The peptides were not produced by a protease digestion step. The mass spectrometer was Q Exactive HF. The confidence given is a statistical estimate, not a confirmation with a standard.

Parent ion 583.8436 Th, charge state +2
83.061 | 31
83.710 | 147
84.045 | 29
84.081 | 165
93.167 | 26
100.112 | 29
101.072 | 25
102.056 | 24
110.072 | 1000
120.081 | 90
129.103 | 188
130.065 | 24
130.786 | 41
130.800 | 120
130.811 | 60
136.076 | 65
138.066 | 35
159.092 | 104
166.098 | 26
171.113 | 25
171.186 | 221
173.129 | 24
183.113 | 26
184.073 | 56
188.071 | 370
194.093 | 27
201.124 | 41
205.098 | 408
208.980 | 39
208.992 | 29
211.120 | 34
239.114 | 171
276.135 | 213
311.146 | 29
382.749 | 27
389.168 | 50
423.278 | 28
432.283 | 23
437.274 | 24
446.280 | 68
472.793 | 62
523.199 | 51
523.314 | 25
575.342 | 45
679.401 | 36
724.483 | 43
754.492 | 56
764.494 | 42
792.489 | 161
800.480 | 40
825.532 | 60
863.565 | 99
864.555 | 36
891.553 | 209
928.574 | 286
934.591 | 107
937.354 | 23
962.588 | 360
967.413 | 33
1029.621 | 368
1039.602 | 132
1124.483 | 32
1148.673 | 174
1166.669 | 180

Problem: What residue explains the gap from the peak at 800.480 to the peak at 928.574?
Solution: Observed 128.094, residue mass 128.095, matched to lysine (K).

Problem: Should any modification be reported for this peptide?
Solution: None to report.

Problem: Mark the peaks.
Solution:
mz,ion
205.098,y1
276.135,y2
800.480,y7
928.574,y8
1029.621,y9
239.114,b2
523.314,b4
679.401,b6
792.489,b7
891.553,b8
446.280,b8++
962.588,b9
437.274,b8-H2O++
472.793,b9-H2O++
211.120,a2
764.494,a7
934.591,a9
171.113,internal-GI
84.081,imm(K-NH3)
110.072,imm(H)
159.092,imm(W)

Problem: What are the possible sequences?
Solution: HTKRVGIVAW - 0.99

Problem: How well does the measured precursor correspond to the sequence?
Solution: Using the theoretical m/z of 583.8433, one obtains an error of +0.5 ppm.

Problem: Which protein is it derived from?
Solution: Coronin-1A (CORO1A, P31146), residues 130 to 139.

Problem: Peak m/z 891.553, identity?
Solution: Peak at m/z 891.553, assigned b8: the first 8 residues (HTKRVGIV), charge 1+.